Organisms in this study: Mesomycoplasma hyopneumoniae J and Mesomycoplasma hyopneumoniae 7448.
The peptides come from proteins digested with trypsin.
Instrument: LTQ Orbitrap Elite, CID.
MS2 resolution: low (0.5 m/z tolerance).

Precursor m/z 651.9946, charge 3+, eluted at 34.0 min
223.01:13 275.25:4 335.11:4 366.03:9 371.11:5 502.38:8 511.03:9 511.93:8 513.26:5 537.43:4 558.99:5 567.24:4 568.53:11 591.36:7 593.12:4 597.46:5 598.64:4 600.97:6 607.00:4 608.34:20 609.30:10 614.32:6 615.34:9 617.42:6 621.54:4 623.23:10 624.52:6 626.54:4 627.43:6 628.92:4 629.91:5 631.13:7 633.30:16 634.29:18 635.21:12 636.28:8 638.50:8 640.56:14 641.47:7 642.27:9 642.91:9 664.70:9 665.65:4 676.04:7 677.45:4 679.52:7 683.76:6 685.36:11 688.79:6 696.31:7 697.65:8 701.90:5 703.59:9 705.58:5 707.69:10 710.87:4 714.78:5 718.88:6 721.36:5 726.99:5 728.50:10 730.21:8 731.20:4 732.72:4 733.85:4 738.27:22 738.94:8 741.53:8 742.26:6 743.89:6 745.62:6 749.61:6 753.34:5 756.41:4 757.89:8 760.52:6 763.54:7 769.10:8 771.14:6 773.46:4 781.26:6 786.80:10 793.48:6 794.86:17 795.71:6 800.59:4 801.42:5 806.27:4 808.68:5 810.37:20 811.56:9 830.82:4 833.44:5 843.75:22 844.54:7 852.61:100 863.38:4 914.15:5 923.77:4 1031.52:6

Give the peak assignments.
275.25 (y2), 567.24 (y4), 696.31 (y5), 810.37 (y6), 664.70 (y10^2), 738.27 (y11^2), 794.86 (y12^2), 852.61 (y13^2), 623.23 (y14^3), 366.03 (b3), 1031.52 (b8), 608.34 (b5-H2O), 685.36 (b11-H2O^2), 223.01 (a2), 609.30 (b5-H2O isotope), 811.56 (y6 isotope)

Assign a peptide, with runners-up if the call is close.
  SYDLFKNYLNEYEKK (confident)

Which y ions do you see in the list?
y2, y4, y5, y6, y10, y11, y12, y13 and y14.